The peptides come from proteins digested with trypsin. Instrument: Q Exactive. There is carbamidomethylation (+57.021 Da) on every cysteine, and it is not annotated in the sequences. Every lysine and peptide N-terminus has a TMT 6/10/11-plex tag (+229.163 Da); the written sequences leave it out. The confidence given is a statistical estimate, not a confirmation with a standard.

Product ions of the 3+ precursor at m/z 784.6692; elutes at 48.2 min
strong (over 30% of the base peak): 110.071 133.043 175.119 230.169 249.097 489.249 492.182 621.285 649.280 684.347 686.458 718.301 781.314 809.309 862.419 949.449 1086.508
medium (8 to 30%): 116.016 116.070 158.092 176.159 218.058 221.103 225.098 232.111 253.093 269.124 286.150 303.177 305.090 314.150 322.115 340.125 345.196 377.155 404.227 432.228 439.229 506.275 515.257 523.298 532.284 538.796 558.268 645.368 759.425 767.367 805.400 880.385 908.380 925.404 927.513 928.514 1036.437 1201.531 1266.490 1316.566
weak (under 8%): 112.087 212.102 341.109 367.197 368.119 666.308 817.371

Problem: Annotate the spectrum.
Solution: 110.071: immonium H; 112.087: immonium R-NH3; 133.043: immonium C(cam); 158.092: y1-NH3; 175.119: y1; 218.058: GC internal; 225.098: HS internal; 230.169: intact tag; 253.093: DH internal; 286.150: y2-NH3; 303.177: y2; 305.090: SGC internal; 322.115: DHS-H2O internal; 340.125: DHS internal; 345.196: b1; 368.119: N(deam)DH internal; 404.227: y3; 432.228: b2; 489.249: b3; 515.257: y4-NH3; 532.284: y4; 621.285: a4; 645.368: y5; 649.280: b4; 781.314: a5; 805.400: y6; 809.309: b5; 862.419: y7; 880.385: a6; 908.380: b6; 949.449: y8; 1036.437: b7; 1086.508: y9; 1201.531: y10; 1266.490: b9; 1316.566: y11

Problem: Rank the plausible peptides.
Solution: DSGCCVQN(deam)DHSGCIQTQR
Certainty: high, 98%

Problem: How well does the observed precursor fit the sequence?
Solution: Referenced to the computed m/z of 784.6703, the error is -1.4 ppm.